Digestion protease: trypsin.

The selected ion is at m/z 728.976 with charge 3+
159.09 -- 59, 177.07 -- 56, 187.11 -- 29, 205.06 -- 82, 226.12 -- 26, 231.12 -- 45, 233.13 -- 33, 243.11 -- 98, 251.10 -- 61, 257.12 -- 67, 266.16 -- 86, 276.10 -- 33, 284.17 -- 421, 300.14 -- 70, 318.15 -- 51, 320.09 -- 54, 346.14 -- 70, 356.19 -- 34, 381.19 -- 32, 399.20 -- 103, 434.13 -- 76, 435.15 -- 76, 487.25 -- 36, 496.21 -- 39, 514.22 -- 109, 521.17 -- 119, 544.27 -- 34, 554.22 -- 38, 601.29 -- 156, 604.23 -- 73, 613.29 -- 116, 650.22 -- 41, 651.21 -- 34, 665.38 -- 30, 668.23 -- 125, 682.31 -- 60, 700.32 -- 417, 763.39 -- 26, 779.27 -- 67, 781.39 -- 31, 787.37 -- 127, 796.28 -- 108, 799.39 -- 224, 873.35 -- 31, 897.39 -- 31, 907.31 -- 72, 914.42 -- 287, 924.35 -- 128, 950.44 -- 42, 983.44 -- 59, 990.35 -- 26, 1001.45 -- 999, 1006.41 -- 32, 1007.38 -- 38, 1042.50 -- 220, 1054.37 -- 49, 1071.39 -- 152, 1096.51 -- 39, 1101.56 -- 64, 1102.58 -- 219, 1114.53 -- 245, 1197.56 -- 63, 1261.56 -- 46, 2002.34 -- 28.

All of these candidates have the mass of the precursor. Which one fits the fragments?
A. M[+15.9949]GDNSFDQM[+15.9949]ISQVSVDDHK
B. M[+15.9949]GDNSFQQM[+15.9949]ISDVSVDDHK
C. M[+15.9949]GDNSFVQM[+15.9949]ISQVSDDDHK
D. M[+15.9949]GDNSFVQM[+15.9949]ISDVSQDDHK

M[+15.9949]GDNSFQQM[+15.9949]ISDVSVDDHK, candidate B.

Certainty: very strong, 99%
What each peak is: a2 (177.07), VS internal (187.11), b2 (205.06), QQ internal (257.12), y2-H2O (266.16), QM[+15.9949] internal (276.10), y2 (284.17), b3 (320.09), y3-H2O (381.19), y3 (399.20), b4 (434.13), y4-H2O (496.21), y4 (514.22), b5 (521.17), b6-CH4SO (604.23), y5 (613.29), b6-H2O (650.22), b6-NH3 (651.21), b6 (668.23), y6-H2O (682.31), y6 (700.32), b7-NH3 (779.27), y7-H2O (781.39), b7 (796.28), y7 (799.39), y8-NH3 (897.39), b8-NH3 (907.31), y8 (914.42), b8 (924.35), y9-H2O (983.44), y9 (1001.45), b9-NH3 (1054.37), b9 (1071.39), y10-H2O (1096.51), y10 (1114.53), y11-CH4SO (1197.56), y11 (1261.56)